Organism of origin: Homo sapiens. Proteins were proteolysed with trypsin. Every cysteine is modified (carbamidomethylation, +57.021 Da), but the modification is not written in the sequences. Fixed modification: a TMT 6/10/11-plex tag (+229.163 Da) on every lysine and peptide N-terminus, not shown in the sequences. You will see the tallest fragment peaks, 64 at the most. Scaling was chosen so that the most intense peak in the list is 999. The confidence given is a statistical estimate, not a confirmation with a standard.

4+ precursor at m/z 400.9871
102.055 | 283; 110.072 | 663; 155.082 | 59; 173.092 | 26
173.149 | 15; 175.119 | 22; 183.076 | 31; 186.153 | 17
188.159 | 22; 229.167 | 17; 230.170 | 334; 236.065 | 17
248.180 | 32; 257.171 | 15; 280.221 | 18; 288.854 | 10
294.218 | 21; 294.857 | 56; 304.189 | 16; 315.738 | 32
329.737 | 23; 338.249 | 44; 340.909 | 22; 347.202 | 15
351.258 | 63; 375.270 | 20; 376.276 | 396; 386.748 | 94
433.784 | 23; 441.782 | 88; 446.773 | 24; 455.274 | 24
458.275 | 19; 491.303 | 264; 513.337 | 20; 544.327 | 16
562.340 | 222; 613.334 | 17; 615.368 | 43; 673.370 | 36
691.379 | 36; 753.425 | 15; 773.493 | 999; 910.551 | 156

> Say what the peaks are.
y1 +K = 376.28 | y2 +D = 491.30 | y3 +A = 562.34 | y4 +E = 691.38 | b1(2+) +K = 294.22 | b2(2+) +A = 329.74 | b3 +D = 773.49 | b4 +H = 910.55 | b4(3+) = 304.19 | b5(3+) +E = 347.20 | b7(2+) +AD = 613.33 | y3-H2O = 544.33 | y4-H2O = 673.37 | b4-H2O(2+) = 446.77 | immonium E = 102.06 | immonium H = 110.07 | tag ion = 230.17

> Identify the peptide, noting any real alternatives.
KADHEADK
Estimated confidence: very high, 99%

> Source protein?
Rho-associated protein kinase 2 (ROCK2, O75116), residues 518 to 525.

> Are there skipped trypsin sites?
1; cleavage was missed after K1.